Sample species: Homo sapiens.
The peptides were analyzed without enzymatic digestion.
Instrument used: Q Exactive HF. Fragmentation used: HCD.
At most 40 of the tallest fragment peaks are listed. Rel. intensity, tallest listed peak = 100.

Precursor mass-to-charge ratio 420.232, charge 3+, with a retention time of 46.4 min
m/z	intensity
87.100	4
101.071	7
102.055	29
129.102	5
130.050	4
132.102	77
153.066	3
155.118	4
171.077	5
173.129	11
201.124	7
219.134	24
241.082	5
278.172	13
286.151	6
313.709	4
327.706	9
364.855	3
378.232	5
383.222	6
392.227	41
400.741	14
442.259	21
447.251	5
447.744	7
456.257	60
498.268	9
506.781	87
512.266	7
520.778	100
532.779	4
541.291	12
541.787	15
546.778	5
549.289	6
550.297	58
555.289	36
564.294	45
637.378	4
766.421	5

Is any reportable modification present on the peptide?
No modification to report.

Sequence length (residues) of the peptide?
10 amino acid residues.

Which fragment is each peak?
132.102 y1; 219.134 y2; 286.151 b2; 278.172 b4²⁺; 327.706 b5²⁺; 392.227 b6²⁺; 456.257 b7²⁺; 520.778 b8²⁺; 564.294 b9²⁺; 201.124 y2-H2O; 637.378 b5-NH3; 766.421 b6-NH3; 383.222 b6-H2O²⁺; 447.251 b7-H2O²⁺; 447.744 b7-NH3²⁺; 512.266 b8-NH3²⁺; 555.289 b9-H2O²⁺; 101.071 imm(Q); 102.055 imm(E)

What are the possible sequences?
RELRVEQESL
Confidence in the match: 99%

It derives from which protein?
Ataxin-10 (ATXN10, Q9UBB4), residues 119 to 128.

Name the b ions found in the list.
b2, b4, b5, b6, b7, b8 and b9.

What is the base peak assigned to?
m/z 520.778: b8²⁺, the first 8 residues (RELRVEQE), charge 2+.